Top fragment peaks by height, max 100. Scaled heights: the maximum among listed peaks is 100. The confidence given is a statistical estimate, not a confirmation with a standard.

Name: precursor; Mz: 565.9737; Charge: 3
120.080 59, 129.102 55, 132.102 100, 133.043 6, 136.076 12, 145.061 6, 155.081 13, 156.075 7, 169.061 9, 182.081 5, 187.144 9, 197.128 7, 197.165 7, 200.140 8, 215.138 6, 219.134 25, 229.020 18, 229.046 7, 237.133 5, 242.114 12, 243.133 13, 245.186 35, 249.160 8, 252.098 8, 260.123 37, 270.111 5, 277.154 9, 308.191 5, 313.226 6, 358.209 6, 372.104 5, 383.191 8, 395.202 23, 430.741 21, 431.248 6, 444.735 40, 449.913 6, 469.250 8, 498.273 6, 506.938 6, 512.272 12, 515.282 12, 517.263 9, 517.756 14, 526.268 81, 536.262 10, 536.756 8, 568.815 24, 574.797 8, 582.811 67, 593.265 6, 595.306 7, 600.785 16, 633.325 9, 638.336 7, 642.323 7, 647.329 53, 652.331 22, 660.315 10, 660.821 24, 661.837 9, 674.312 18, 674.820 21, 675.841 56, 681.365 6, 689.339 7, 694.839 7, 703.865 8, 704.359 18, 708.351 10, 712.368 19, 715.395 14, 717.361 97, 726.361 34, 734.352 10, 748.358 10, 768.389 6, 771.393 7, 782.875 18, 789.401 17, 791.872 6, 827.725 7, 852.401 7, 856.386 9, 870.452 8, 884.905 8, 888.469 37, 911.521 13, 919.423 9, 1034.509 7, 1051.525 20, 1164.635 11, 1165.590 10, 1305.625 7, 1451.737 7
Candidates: {"KALSDHHVYLEGTLL": 0.99}
PTMs: none
Formula: C77H122N20O23
Monoisotopic mass: 1694.8992 Da
Protein match: Fructose-bisphosphate aldolase C (ALDOC, P09972)
Position in protein: 215-229
Organism: Homo sapiens
Residues the ladder does not order: K1-A2, S4-D5
Explained peaks:
132.102 y1
136.076 imm. Y
187.144 internal TL-CO
197.128 internal TL-H2O
200.140 b2
215.138 internal TL
237.133 internal HV
243.133 internal LE
245.186 y2
249.160 internal YL-CO
277.154 internal YL
313.226 b3
395.202 b7²⁺
444.735 b8²⁺
515.282 b5
517.263 b9-H2O²⁺
517.756 b9-NH3²⁺
526.268 b9²⁺
582.811 b10²⁺
638.336 b11-H2O²⁺
647.329 b11²⁺
652.331 b6
675.841 b12²⁺
717.361 b13-H2O²⁺
726.361 b13²⁺
771.393 b7-H2O
789.401 b7
870.452 b8-H2O
888.469 b8
1034.509 b9-NH3
1051.525 b9
1164.635 b10
1451.737 b13

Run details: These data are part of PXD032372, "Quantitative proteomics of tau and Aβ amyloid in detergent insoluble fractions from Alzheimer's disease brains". Organism of origin: Homo sapiens. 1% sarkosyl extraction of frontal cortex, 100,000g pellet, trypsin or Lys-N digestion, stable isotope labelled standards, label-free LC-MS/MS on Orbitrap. Experimental condition: material: frontal cortex; clinical group: Alzheimer's disease. Digested with Lys-N. The mass spectrometer used was Orbitrap Eclipse, with HCD as the fragmentation method.